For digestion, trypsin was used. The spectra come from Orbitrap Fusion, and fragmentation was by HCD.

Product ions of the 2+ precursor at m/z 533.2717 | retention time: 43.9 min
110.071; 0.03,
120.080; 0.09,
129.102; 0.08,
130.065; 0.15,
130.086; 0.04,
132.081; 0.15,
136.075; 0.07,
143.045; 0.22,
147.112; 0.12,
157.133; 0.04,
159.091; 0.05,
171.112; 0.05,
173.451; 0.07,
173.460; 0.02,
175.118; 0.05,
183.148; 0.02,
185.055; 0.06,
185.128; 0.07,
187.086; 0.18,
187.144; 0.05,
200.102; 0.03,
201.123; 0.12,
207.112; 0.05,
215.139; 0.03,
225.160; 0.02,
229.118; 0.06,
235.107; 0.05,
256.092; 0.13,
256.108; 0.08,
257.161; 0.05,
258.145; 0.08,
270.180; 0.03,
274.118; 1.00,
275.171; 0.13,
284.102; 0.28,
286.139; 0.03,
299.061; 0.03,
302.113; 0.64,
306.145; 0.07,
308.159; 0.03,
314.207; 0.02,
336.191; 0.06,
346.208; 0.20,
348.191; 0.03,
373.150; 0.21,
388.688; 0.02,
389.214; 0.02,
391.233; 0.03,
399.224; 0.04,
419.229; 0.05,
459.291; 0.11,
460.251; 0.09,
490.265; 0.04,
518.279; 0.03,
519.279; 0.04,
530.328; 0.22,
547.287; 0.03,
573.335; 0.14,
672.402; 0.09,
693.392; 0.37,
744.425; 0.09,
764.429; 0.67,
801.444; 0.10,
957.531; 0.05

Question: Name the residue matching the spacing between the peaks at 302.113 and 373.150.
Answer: A difference of 71.037 is observed; it matches alanine (A), residue mass 71.037.

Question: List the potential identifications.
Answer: DWAYALAQK
Assignment confidence: almost certain

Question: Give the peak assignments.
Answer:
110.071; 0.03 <n/a>,
120.080; 0.09 <n/a>,
129.102; 0.08 <y1-18>,
130.065; 0.15 <n/a>,
130.086; 0.04 <y1-17>,
132.081; 0.15 <n/a>,
136.075; 0.07 <imm. Y>,
143.045; 0.22 <n/a>,
147.112; 0.12 <y1>,
157.133; 0.04 <internal AL-28>,
159.091; 0.05 <imm. W>,
171.112; 0.05 <n/a>,
173.451; 0.07 <n/a>,
173.460; 0.02 <n/a>,
175.118; 0.05 <n/a>,
183.148; 0.02 <n/a>,
185.055; 0.06 <n/a>,
185.128; 0.07 <internal AL>,
187.086; 0.18 <n/a>,
187.144; 0.05 <n/a>,
200.102; 0.03 <internal AQ>,
201.123; 0.12 <n/a>,
207.112; 0.05 <internal AY-28>,
215.139; 0.03 <n/a>,
225.160; 0.02 <n/a>,
229.118; 0.06 <n/a>,
235.107; 0.05 <internal AY>,
256.092; 0.13 <n/a>,
256.108; 0.08 <n/a>,
257.161; 0.05 <y2-18>,
258.145; 0.08 <y2-17>,
270.180; 0.03 <n/a>,
274.118; 1.00 <a2>,
275.171; 0.13 <y2>,
284.102; 0.28 <b2-18>,
286.139; 0.03 <n/a>,
299.061; 0.03 <n/a>,
302.113; 0.64 <b2>,
306.145; 0.07 <internal AYA>,
308.159; 0.03 <n/a>,
314.207; 0.02 <n/a>,
336.191; 0.06 <n/a>,
346.208; 0.20 <y3>,
348.191; 0.03 <internal YAL>,
373.150; 0.21 <b3>,
388.688; 0.02 <n/a>,
389.214; 0.02 <n/a>,
391.233; 0.03 <n/a>,
399.224; 0.04 <n/a>,
419.229; 0.05 <internal AYAL>,
459.291; 0.11 <y4>,
460.251; 0.09 <n/a>,
490.265; 0.04 <n/a>,
518.279; 0.03 <n/a>,
519.279; 0.04 <n/a>,
530.328; 0.22 <y5>,
547.287; 0.03 <n/a>,
573.335; 0.14 <n/a>,
672.402; 0.09 <n/a>,
693.392; 0.37 <y6>,
744.425; 0.09 <n/a>,
764.429; 0.67 <y7>,
801.444; 0.10 <n/a>,
957.531; 0.05 <n/a>

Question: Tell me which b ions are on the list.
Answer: b2 and b3.

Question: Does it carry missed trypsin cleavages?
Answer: None.

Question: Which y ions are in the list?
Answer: y1, y2, y3, y4, y5, y6 and y7.